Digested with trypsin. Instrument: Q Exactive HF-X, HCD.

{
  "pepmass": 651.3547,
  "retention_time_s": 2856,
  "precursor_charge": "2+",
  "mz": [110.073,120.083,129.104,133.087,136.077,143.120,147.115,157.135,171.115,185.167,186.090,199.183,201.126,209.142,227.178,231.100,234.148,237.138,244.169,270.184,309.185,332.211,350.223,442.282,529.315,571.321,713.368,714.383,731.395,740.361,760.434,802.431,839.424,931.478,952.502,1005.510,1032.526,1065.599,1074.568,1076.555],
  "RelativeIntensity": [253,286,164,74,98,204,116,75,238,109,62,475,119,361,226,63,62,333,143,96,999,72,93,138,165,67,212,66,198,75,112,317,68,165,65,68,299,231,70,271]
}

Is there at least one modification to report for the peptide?
Nope.

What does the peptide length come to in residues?
Number of residues: 12.

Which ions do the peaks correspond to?
a2 (143.120); b2 (171.115); b3 (270.184); y4 (442.282); y5 (529.315); y7 (802.431); y8 (931.478); y9 (1032.526)

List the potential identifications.
GIVTESWSPLGR, 99%
Probably mixed in: HVLIVYDDLSK, 2+, precursor 651.36. Ions: y1 (147.115); y2 (234.148); b2 (237.138); b3 (350.223); y6 (740.361); y7 (839.424); y9 (1065.599)